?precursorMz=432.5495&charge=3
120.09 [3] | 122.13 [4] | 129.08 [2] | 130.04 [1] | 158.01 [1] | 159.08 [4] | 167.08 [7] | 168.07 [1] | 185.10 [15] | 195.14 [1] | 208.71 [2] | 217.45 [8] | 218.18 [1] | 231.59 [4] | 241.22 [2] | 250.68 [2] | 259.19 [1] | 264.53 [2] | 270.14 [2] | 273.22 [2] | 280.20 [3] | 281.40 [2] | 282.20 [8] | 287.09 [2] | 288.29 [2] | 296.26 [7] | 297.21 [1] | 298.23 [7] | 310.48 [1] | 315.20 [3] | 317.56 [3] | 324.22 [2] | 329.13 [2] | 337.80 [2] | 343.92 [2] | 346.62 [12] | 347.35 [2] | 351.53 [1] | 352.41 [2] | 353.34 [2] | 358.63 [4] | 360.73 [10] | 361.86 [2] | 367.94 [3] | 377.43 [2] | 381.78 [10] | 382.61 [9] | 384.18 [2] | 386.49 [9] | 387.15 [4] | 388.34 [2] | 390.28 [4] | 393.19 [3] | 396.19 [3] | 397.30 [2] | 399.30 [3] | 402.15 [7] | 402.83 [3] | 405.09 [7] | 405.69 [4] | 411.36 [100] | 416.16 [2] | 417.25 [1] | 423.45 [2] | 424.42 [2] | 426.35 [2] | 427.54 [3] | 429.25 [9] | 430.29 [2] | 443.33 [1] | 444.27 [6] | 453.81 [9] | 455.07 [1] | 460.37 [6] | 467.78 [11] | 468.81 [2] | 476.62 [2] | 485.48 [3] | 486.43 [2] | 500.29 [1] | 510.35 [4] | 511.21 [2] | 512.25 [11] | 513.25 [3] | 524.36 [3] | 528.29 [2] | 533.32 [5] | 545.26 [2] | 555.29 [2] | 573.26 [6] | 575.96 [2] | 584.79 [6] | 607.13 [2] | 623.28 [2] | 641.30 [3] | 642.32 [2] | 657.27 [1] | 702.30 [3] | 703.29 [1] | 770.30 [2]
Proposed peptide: R[+10.0083]R[+10.0083]EEEM[+15.9949]MIR[+10.0083] (75%) / R[+10.0083]R[+10.0083]EEEMM[+15.9949]IR[+10.0083] (20%)
Too few site-determining ions to place the modification firmly.
Source protein: Splicing factor, proline- and glutamine-rich (SFPQ, P23246)
Residues: 573-581
Taxon: Homo sapiens
Measured neutral mass: 1294.627 Da
Assigned peaks under the best match: 411.36 -> y3-H2O, 185.10 -> y1, 360.73 -> b5++, 429.25 -> y3, 298.23 -> y2, 444.27 -> b3-H2O, 430.29 -> y3 isotope

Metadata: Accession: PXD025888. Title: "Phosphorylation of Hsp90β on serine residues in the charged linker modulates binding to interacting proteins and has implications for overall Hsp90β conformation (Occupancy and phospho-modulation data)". The sample originates from Homo sapiens. Acquired on Orbitrap Fusion. Expect fragment mass errors of up to 0.5 m/z.